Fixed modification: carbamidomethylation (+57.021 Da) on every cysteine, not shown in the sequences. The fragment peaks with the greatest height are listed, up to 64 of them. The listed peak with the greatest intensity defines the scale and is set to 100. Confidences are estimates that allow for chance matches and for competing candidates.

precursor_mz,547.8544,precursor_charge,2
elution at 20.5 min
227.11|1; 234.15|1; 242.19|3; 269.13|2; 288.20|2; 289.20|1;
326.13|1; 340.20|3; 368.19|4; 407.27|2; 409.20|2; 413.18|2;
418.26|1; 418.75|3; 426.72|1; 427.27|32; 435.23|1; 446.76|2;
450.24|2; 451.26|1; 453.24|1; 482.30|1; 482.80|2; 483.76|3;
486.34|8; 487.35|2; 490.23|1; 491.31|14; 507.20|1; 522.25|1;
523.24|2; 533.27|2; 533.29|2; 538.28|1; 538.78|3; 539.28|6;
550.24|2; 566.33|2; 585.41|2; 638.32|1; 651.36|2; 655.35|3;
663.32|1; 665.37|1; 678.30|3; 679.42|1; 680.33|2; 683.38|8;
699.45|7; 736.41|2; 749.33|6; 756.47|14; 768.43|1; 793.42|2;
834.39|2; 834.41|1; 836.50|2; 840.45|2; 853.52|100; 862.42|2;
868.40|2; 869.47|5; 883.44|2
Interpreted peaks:
* 242.19 = b2
* 269.13 = int(PGN)
* 288.20 = y2
* 368.19 = int(PGNV)
* 418.75 = y8-NH3^2
* 427.27 = y8^2
* 482.80 = y9-NH3^2
* 486.34 = y4
* 491.31 = y9^2
* 585.41 = y5
* 699.45 = y6
* 756.47 = y7
* 836.50 = y8-NH3
* 853.52 = y8
Interpretation: IKPGNVVVIR
Confidence: 0.99
Chemical formula: C50H91N15O12; Theoretical neutral mass: 1093.6972 Da; Intensity explained: 65%; Bonds covered: 7 of 9; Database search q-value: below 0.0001; From protein: Dihydroxy-acid dehydratase (ilvD, A0AAC9D341); Precursor neutral mass: 1093.694 Da; Residues whose order the peaks leave open: I9-R10

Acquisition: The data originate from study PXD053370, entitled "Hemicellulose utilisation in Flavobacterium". This one is from Flavobacterium sp. F52. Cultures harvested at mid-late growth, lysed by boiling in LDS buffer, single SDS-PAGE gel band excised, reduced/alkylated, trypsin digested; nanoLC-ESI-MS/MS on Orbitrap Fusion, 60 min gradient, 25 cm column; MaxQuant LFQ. Conditions of this sample: material: whole cells; medium: minimal A medium with glucose. Proteins were cut into peptides with trypsin. Measured on Orbitrap Fusion.